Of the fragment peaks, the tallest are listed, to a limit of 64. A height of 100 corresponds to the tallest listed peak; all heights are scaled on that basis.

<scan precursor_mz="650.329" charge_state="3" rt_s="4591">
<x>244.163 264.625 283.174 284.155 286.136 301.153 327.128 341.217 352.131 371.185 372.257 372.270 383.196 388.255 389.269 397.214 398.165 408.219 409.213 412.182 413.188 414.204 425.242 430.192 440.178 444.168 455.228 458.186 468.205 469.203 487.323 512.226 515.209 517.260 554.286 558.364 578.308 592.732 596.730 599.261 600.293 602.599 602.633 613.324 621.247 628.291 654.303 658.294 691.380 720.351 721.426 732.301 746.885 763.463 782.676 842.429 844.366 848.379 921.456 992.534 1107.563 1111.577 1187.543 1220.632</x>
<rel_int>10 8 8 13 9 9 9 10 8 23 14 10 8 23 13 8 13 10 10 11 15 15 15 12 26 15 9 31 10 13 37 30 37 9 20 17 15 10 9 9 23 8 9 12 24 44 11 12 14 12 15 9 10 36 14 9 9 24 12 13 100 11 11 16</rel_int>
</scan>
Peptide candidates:
- AGEADAITLDGGDIYVAGLK: 0.90
Modifications: none
Calculated monoisotopic mass: 1947.9789 Da
Share of listed intensity explained: 39%
Cleavages seen: 9 of 19
From protein: Serotransferrin (tfa, A0A8D0AFZ3)
Precursor neutral mass: 1947.965 Da
Labelled peaks: 388.255 -> y4, 487.323 -> y5, 244.163 -> y5²⁺, 763.463 -> y7, 992.534 -> y10, 1107.563 -> y11, 554.286 -> y11²⁺, 1220.632 -> y12, 444.168 -> b5, 515.209 -> b6, 628.291 -> b7, 842.429 -> b9, 600.293 -> a7, 286.136 -> LDG internal, 341.217 -> VAGL internal

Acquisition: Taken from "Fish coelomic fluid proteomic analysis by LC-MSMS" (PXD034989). The peptides result from digestion with trypsin. Instrument: timsTOF Pro.